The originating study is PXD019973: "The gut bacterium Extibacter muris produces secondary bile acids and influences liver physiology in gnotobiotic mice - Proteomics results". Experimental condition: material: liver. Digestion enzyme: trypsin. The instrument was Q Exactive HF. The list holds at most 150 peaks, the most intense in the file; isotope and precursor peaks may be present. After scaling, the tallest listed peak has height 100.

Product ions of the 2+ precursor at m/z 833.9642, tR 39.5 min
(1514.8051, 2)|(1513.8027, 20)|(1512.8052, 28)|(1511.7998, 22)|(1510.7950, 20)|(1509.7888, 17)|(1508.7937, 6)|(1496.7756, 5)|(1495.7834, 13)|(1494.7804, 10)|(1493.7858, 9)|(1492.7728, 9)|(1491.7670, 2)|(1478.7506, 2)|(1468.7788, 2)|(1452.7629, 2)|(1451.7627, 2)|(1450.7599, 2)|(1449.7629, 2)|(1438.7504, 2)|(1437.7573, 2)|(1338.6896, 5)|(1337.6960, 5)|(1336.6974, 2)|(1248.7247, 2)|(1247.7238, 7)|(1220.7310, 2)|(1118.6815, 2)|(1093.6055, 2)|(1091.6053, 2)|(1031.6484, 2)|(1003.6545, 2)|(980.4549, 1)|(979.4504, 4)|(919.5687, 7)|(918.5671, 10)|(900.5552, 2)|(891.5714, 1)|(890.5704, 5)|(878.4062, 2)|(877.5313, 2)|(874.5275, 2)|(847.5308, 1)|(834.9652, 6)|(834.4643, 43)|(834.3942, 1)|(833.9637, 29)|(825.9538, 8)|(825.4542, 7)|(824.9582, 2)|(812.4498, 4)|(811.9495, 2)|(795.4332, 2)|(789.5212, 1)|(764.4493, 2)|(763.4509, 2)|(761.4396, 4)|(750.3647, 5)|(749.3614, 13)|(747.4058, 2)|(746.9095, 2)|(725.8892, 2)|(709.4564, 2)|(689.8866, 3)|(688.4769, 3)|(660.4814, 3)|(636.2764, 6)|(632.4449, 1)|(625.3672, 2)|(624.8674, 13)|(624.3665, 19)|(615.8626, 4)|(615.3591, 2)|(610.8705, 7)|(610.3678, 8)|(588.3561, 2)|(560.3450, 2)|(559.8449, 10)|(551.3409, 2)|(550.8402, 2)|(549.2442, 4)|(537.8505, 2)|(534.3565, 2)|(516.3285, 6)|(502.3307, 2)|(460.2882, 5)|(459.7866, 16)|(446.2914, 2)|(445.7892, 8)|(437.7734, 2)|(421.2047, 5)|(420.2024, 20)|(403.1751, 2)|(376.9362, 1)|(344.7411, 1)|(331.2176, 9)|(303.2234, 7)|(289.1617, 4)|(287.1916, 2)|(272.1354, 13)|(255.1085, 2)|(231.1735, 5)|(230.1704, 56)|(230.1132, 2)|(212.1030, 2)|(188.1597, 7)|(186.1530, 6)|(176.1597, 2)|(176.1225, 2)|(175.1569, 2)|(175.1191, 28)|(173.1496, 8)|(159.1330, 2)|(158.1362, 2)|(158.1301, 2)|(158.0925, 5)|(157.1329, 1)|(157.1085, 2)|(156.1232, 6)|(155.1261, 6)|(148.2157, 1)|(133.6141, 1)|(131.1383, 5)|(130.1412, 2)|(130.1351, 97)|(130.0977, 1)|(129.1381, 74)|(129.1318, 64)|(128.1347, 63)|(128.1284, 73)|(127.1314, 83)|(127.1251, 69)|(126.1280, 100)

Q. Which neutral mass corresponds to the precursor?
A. By the relation M = (m/z − 1.00728) × 2, M is 1665.914 Da.

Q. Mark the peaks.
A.
- 175.1191: y1 +R
- 289.1617: y2 +N
- 420.2024: y3 +M
- 549.2442: y4 +E
- 636.2764: y5 +S
- 749.3614: y6 +I
- 878.4062: y7 +E
- 979.4504: y8 +T
- 1336.6974: y9 +K(tmt)
- 331.2176: b1 +(tmt)-T
- 688.4769: b2 +K(tmt)
- 789.5212: b3 +T
- 918.5671: b4 +E
- 1031.6484: b5 +I
- 516.3285: b5++
- 1118.6815: b6 +S
- 559.8449: b6++
- 1247.7238: b7 +E
- 624.3665: b7++
- 689.8866: b8++ +M
- 746.9095: b9++ +N
- 157.1085: y1-H2O
- 158.0925: y1-NH3
- 272.1354: y2-NH3
- 403.1751: y3-NH3
- 900.5552: b4-H2O
- 550.8402: b6-H2O++
- 615.3591: b7-H2O++
- 303.2234: a1
- 660.4814: a2
- 890.5704: a4
- 1003.6545: a5
- 824.9582: prec-H2O++
- 825.4542: prec-NH3++
- 833.9637: prec++
- 588.3561: int. K(tmt)TE
- 230.1704: whole tag
- 126.1280: reporter ion
- 127.1251: reporter ion
- 127.1314: reporter ion
- 128.1284: reporter ion
- 128.1347: reporter ion
- 129.1318: reporter ion
- 129.1381: reporter ion
- 130.1351: reporter ion
- 130.1412: reporter ion
- 131.1383: reporter ion
- 176.1225: y1 M+1
- 231.1735: whole tag M+1
- 421.2047: y3 M+1
- 551.3409: b6-H2O++ M+1
- 560.3450: b6++ M+1
- 624.8674: b7++ M+1
- 625.3672: b7++ M+2
- 747.4058: b9++ M+1
- 750.3647: y6 M+1
- 825.9538: prec-NH3++ M+1
- 834.4643: prec++ M+1
- 834.9652: prec++ M+2
- 891.5714: a4 M+1
- 919.5687: b4 M+1
- 980.4549: y8 M+1
- 1248.7247: b7 M+1

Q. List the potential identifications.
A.
* (tmt)-TK(tmt)TEISEMNR, near certain

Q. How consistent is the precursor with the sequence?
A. The calculated m/z equals 833.9636; accordingly, the error equals +0.8 ppm.

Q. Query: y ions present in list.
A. y1, y2, y3, y4, y5, y6, y7, y8 and y9.

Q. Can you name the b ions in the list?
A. b1, b2, b3, b4, b5, b6, b7, b8 and b9.